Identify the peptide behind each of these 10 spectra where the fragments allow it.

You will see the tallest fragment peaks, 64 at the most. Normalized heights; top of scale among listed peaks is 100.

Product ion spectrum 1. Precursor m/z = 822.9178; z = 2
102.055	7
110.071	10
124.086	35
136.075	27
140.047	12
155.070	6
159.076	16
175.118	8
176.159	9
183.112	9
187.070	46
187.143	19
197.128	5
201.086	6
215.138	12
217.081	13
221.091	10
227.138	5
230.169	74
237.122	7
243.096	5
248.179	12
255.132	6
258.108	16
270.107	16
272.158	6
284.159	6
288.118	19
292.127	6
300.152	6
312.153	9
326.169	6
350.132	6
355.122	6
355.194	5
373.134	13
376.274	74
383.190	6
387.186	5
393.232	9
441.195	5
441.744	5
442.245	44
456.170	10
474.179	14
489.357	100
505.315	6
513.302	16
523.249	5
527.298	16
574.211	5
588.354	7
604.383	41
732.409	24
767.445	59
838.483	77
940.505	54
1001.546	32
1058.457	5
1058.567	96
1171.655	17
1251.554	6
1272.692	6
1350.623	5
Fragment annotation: 376.274: y1 +K[+229.1629]; 489.357: y2 +L; 604.383: y3 +D; 767.445: y4 +Y; 838.483: y5 +A; 1001.546: y6 +Y; 1058.567: y7 +G; 1171.655: y8 +L; 1272.692: y9 +T; 187.070: b2 +GE; 258.108: b3 +A; 373.134: b4 +D; 474.179: b5 +T; 355.122: b4-H2O; 456.170: b5-H2O; 1251.554: b12-H2O; 159.076: a2; 187.143: TL-CO internal; 197.128: TL-H2O internal; 201.086: EA internal; 215.138: TL internal; 217.081: DT internal; 221.091: GY internal; 270.107: ADT-H2O internal; 272.158: TLG internal; 288.118: ADT internal; 292.127: GYA internal; 350.132: AYD internal; 387.186: DTLG internal; 102.055: imm(E); 136.075: imm(Y); 230.169: cleaved tag
Best candidate: GEADTLGYAYDLK[+229.1629], almost certain
Modified residues: a TMT 6/10/11-plex tag on K13
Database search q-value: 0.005
Order taken from the database: G1-E2

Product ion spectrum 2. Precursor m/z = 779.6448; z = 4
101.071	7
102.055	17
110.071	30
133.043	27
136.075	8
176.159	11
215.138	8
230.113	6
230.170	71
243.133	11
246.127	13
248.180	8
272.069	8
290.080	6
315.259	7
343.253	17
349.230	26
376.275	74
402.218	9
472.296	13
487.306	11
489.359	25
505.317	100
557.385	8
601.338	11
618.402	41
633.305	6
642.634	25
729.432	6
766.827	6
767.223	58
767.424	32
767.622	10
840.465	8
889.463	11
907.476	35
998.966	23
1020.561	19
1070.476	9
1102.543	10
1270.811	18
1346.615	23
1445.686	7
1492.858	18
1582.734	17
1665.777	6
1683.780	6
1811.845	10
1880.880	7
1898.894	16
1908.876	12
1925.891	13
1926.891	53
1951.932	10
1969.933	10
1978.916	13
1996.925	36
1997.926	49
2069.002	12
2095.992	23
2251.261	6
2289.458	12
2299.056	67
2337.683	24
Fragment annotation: 376.275: y1 +K[+229.1629]; 505.317: y2 +E; 618.402: y3 +L; 907.476: y5 +EC[+57.0215]; 1020.561: y6 +I; 243.133: b2 +IE; 729.432: b4 +EK[+229.1629]; 1102.543: b7 +EED; 1346.615: b9 +ED; 1445.686: b10 +V; 1582.734: b11 +H; 1683.780: b12 +T; 1811.845: b13 +Q; 1925.891: b14 +N; 642.634: b14+++; 1996.925: b15 +A; 998.966: b15++; 2095.992: b16 +V; 487.306: y2-H2O; 889.463: y5-H2O; 840.465: b5-H2O; 1665.777: b12-H2O; 1908.876: b14-NH3; 1978.916: b15-H2O; 215.138: a2; 230.113: TQ internal; 272.069: EC[+57.0215]-H2O internal; 290.080: EC[+57.0215] internal; 101.071: imm(Q); 102.055: imm(E); 110.071: imm(H); 133.043: imm(C(cam)); 230.170: cleaved tag; 1997.926: b15 iso1
Best candidate: IEEK[+229.1629]EEDEDVHTQNAVIEC[+57.0215]LEK[+229.1629], almost certain
Modified residues: a TMT 6/10/11-plex tag on K4, carbamidomethylation on C19 and a TMT 6/10/11-plex tag on K22
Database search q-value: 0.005
Order taken from the database: I1-E2, E3-K4, E5-D7, E8-D9, E18-C19

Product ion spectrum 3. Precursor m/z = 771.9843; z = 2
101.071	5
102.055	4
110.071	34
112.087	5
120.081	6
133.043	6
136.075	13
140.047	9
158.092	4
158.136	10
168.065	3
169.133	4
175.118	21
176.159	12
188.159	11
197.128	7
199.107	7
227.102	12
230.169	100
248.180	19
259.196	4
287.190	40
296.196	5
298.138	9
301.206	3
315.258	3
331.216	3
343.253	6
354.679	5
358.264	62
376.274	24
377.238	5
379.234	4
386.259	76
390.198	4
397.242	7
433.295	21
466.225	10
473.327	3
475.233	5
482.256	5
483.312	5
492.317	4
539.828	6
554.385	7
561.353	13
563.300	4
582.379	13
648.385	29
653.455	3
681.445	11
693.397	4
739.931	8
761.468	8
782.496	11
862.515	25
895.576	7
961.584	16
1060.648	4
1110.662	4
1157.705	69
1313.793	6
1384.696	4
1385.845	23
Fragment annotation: 376.274: y1 +K[+229.1629]; 433.295: y2 +G; 561.353: y3 +Q; 648.385: y4 +S; 761.468: y5 +I; 862.515: y6 +T; 961.584: y7 +V; 1060.648: y8 +V; 1157.705: y9 +P; 287.190: b1 +[+229.1629]-G; 386.259: b2 +V; 483.312: b3 +P; 582.379: b4 +V; 681.445: b5 +V; 782.496: b6 +T; 895.576: b7 +I; 1110.662: b9 +SQ; 259.196: a1; 358.264: a2; 554.385: a4; 653.455: a5; 169.133: VP-CO internal; 197.128: VP internal; 296.196: VPV internal; 397.242: PVVT internal; 101.071: imm(Q); 230.169: cleaved tag
Best candidate: [+229.1629]-GVPVVTISQGK[+229.1629], almost certain
Modified residues: a TMT 6/10/11-plex tag on the N-terminus and a TMT 6/10/11-plex tag on K11
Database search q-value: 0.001
Peptide ends: one end was not made by the enzyme
Order taken from the database: none

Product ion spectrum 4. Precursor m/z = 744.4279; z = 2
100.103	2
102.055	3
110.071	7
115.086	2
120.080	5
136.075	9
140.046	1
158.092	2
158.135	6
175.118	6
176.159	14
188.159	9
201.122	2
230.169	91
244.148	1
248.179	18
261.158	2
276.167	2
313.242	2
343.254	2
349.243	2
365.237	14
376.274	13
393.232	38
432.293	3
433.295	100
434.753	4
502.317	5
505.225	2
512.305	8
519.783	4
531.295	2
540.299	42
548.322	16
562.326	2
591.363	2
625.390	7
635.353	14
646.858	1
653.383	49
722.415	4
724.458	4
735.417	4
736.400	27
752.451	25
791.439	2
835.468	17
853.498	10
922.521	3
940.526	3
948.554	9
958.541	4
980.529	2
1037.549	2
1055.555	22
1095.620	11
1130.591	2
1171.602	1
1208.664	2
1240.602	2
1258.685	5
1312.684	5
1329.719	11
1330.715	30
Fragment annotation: 376.274: y1 +K[+229.1629]; 433.295: y2 +G; 548.322: y3 +N[+0.9840]; 635.353: y4 +S; 736.400: y5 +T; 835.468: y6 +V; 948.554: y7 +L; 1095.620: y8 +F; 393.232: b1 +[+229.1629]-Y; 540.299: b2 +F; 653.383: b3 +L; 752.451: b4 +V; 853.498: b5 +T; 940.526: b6 +S; 1055.555: b7 +N[+0.9840]; 531.295: y3-NH3; 922.521: b6-H2O; 1037.549: b7-H2O; 365.237: a1; 512.305: a2; 625.390: a3; 724.458: a4; 735.417: precursor-H2O++; 201.122: VT internal; 261.158: FL internal; 120.080: imm(F); 136.075: imm(Y); 230.169: cleaved tag
Best candidate: [+229.1629]-YFLVTSN[+0.9840]GK[+229.1629], almost certain
Modified residues: a TMT 6/10/11-plex tag on the N-terminus, deamidation on N7 and a TMT 6/10/11-plex tag on K9
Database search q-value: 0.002
Order taken from the database: none

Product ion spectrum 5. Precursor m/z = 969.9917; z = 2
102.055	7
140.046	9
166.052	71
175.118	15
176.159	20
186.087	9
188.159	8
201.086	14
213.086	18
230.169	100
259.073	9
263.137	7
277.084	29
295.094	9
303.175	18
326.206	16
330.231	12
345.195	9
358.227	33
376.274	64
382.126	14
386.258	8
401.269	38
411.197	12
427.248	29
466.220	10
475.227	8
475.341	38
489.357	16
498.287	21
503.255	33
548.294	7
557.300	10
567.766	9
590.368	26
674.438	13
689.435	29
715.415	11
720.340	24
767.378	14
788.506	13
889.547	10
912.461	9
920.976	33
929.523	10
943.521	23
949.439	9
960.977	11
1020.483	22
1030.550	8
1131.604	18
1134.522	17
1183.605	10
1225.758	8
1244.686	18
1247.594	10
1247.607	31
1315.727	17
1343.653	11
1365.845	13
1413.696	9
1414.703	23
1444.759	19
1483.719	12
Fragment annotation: 166.052: y1 +M[+15.9949]; 295.094: y2 +E; 382.126: y3 +S; 715.415: b4; 943.521: b6 +LD; 1030.550: b7 +S; 1131.604: b8 +T; 1244.686: b9 +L; 1315.727: b10 +A; 1444.759: b11 +E; 277.084: y2-H2O; 557.300: b8-H2O++; 960.977: precursor-H2O++; 102.055: imm(E); 230.169: cleaved tag
Best candidate: VK[+229.1629]EELDSTLAELSEM[+15.9949], almost certain
Modified residues: a TMT 6/10/11-plex tag on K2 and oxidation on M15
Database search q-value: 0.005
Order taken from the database: V1-E4, L5-D6

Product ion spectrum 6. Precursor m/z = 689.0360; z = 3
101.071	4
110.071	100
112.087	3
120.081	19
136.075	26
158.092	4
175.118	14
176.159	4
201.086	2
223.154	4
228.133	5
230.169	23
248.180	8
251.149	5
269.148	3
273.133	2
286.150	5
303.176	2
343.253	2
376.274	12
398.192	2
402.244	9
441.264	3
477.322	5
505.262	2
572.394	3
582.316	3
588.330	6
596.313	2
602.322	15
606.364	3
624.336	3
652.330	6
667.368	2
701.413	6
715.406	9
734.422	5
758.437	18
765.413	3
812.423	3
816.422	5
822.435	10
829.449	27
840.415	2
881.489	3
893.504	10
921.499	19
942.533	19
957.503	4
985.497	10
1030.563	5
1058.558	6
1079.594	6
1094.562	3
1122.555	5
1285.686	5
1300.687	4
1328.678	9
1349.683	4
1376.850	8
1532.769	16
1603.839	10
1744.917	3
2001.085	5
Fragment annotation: 175.118: y1 +R; 303.176: y3 +GA; 402.244: y4 +V; 602.322: y6 +AE; 715.406: y7 +I; 829.449: y8 +N; 942.533: y9 +L; 1079.594: y10 +H; 505.262: b2 +[+229.1629]-M[+15.9949]Q; 652.330: b3 +F; 765.413: b4 +L; 822.435: b5 +G; 985.497: b6 +Y; 1122.555: b7 +H; 1349.683: b9 +LN; 158.092: y1-NH3; 286.150: y3-NH3; 812.423: y8-NH3; 441.264: b2-CH4SO; 588.330: b3-CH4SO; 701.413: b4-CH4SO; 758.437: b5-CH4SO; 921.499: b6-CH4SO; 1058.558: b7-CH4SO; 1285.686: b9-CH4SO; 624.336: a3; 957.503: a6; 1094.562: a7; 667.368: precursor-CH4SO+++; 201.086: AE internal; 223.154: HL-CO internal; 228.133: LN internal; 251.149: HL internal; 101.071: imm(Q); 110.071: imm(H); 112.087: imm(R-NH3); 120.081: imm(F); 136.075: imm(Y); 230.169: cleaved tag
Best candidate: [+229.1629]-M[+15.9949]QFLGYHLNIAEVGAR as its M+1 isotope, almost certain
Modified residues: a TMT 6/10/11-plex tag on the N-terminus and oxidation on M1
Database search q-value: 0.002
Order taken from the database: M1-Q2, A11-E12, G14-A15

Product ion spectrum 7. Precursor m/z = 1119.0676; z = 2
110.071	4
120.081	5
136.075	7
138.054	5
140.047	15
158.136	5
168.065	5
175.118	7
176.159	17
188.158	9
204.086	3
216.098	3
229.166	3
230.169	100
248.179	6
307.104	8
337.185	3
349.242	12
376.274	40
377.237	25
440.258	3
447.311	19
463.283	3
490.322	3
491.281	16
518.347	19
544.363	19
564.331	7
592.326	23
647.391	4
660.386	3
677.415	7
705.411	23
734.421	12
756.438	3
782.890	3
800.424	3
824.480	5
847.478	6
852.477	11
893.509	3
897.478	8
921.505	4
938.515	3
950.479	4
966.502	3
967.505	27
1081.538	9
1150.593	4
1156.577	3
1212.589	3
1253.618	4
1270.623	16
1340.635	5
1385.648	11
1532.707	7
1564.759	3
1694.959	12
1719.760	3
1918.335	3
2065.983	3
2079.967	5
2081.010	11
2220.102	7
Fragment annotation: 376.274: y1 +K[+229.1629]; 447.311: y2 +A; 518.347: y3 +A; 647.391: y4 +E; 734.421: y5 +S; 897.478: y6 +Y; 1156.577: y8 +MQ; 1270.623: y9 +N; 1385.648: y10 +N[+0.9840]; 1532.707: y11 +F; 377.237: b1 +[+229.1629]-F; 491.281: b2 +N; 592.326: b3 +T; 705.411: b4 +L; 852.477: b5 +F; 967.505: b6 +N[+0.9840]; 1081.538: b7 +N; 1212.589: b8 +M; 1340.635: b9 +Q; 950.479: b6-NH3; 349.242: a1; 463.283: a2; 564.331: a3; 677.415: a4; 824.480: a5; 216.098: NT internal; 120.081: imm(F); 136.075: imm(Y); 230.169: cleaved tag
Best candidate: [+229.1629]-FNTLFN[+0.9840]NMQYSEAAK[+229.1629], almost certain
Modified residues: a TMT 6/10/11-plex tag on the N-terminus, deamidation on N6 and a TMT 6/10/11-plex tag on K15
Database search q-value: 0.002
Order taken from the database: none

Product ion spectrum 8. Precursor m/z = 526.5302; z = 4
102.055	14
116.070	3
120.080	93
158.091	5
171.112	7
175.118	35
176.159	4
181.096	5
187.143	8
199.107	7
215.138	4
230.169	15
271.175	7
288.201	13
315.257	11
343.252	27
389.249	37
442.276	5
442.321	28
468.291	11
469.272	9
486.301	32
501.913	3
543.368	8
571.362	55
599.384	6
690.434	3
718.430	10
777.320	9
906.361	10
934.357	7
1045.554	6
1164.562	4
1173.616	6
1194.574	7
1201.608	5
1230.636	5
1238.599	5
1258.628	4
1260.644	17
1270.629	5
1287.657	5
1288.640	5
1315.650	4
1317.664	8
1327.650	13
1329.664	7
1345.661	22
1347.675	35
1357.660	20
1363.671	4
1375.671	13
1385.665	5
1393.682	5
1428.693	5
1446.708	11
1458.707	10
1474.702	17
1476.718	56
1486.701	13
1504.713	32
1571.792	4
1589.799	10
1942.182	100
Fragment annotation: no ion series assigned
Best candidate: no confident match

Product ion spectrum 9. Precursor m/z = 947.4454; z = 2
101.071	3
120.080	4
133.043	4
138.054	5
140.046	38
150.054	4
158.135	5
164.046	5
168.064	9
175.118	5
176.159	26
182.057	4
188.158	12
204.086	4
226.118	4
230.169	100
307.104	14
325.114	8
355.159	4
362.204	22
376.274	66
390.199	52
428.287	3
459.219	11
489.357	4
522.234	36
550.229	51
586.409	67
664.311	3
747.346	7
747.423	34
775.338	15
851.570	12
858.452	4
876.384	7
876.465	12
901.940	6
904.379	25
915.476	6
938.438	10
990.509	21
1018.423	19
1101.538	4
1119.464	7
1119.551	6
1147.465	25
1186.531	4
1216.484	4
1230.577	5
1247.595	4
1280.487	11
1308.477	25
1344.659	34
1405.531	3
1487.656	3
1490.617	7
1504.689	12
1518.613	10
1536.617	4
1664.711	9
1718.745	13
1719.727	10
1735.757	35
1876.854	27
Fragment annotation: no ion series assigned
Best candidate: none found

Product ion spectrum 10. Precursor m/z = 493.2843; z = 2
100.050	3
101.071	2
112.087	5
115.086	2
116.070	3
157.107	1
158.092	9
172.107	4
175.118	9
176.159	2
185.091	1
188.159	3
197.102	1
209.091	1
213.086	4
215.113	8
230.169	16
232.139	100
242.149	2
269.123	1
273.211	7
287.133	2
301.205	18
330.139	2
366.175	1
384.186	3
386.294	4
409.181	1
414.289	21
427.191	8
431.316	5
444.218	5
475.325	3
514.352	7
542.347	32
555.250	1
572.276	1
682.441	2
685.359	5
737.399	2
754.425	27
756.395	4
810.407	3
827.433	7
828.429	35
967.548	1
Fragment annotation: 175.118: y1 +R; 232.139: y2 +G; 444.218: y4 +PD; 572.276: y5 +Q; 685.359: y6 +L; 301.205: b1 +[+229.1629]-A; 414.289: b2 +L; 542.347: b3 +Q; 754.425: b5 +PD; 157.107: y1-H2O; 158.092: y1-NH3; 215.113: y2-NH3; 330.139: y3-NH3; 427.191: y4-NH3; 555.250: y5-NH3; 737.399: b5-NH3; 273.211: a1; 386.294: a2; 514.352: a3; 185.091: PD-CO internal; 213.086: PD internal; 242.149: LQ internal; 101.071: imm(Q); 112.087: imm(R-NH3); 230.169: cleaved tag
Best candidate: [+229.1629]-ALQPDGR, almost certain
Modified residues: a TMT 6/10/11-plex tag on the N-terminus
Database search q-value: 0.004
Peptide ends: one end was not made by the enzyme
Order taken from the database: P4-D5

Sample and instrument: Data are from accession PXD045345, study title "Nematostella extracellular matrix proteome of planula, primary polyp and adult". Organism of origin: Nematostella vectensis. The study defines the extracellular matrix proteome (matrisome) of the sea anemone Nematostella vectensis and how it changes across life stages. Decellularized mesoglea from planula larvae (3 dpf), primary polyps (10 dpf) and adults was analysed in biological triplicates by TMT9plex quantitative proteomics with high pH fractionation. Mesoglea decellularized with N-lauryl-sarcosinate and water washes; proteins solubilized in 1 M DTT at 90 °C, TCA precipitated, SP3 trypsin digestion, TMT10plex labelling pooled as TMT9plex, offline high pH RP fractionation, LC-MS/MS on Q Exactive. enzyme=trypsin. The spectra were recorded on Q Exactive.